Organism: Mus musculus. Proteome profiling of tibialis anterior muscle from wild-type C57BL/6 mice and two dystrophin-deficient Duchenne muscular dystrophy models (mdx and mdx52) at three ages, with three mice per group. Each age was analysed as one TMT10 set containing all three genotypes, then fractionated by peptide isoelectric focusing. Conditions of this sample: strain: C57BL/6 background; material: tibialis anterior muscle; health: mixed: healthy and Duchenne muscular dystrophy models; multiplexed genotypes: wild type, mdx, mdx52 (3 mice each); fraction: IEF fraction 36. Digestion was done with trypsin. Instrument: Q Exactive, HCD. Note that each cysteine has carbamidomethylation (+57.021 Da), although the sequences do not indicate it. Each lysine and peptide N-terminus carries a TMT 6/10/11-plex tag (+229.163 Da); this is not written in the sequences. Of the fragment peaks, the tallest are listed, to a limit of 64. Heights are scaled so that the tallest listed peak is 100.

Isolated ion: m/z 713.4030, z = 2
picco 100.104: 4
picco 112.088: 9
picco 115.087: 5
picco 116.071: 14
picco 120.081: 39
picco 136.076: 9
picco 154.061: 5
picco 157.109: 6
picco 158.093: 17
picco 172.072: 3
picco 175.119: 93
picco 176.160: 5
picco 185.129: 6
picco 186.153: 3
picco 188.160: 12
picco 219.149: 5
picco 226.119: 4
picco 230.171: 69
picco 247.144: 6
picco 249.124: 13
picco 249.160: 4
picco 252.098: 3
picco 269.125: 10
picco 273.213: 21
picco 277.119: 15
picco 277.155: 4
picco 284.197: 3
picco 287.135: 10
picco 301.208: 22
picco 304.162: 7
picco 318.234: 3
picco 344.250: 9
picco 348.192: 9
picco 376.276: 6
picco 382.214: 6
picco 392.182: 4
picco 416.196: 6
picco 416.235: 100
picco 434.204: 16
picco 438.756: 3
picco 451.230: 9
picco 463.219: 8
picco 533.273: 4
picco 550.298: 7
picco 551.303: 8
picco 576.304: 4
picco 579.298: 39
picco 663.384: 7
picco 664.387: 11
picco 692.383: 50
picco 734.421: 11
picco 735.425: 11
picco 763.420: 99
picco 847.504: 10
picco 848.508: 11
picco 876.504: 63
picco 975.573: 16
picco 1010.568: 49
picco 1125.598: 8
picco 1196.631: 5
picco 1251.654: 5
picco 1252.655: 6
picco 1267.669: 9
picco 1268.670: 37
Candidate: ADYLALVFER
Estimated probability: 99%
Molecular formula: C64[13C]4H105N14[15N]O18
Explained intensity: 84%
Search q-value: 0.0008
Protein: Sulfhydryl oxidase 1 (Qsox1, Q8BND5)
Organism: Mus musculus
Observed mass: 1424.791 Da
Fragment annotation: 112.088 [immonium R-NH3]; 120.081 [immonium F]; 136.076 [immonium Y]; 157.109 [y1-H2O]; 158.093 [y1-NH3]; 175.119 [y1]; 185.129 [internal-LA]; 219.149 [internal-VF-CO]; 230.171 [whole tag]; 247.144 [internal-VF]; 249.124 [internal-FE-CO]; 249.160 [internal-YL-CO]; 273.213 [a1]; 277.119 [internal-FE]; 277.155 [internal-YL]; 284.197 [internal-ALV]; 287.135 [y2-NH3]; 301.208 [b1]; 304.162 [y2]; 348.192 [internal-YLA]; 392.182 [internal-DYL]; 416.235 [b2]; 434.204 [y3-NH3]; 451.230 [y3]; 463.219 [internal-DYLA]; 533.273 [y4-NH3]; 550.298 [y4]; 551.303 [a3]; 579.298 [b3]; 663.384 [y5]; 664.387 [a4]; 692.383 [b4]; 734.421 [y6]; 735.425 [a5]; 763.420 [b5]; 847.504 [y7]; 848.508 [a6]; 876.504 [b6]; 975.573 [b7]; 1010.568 [y8]; 1125.598 [y9]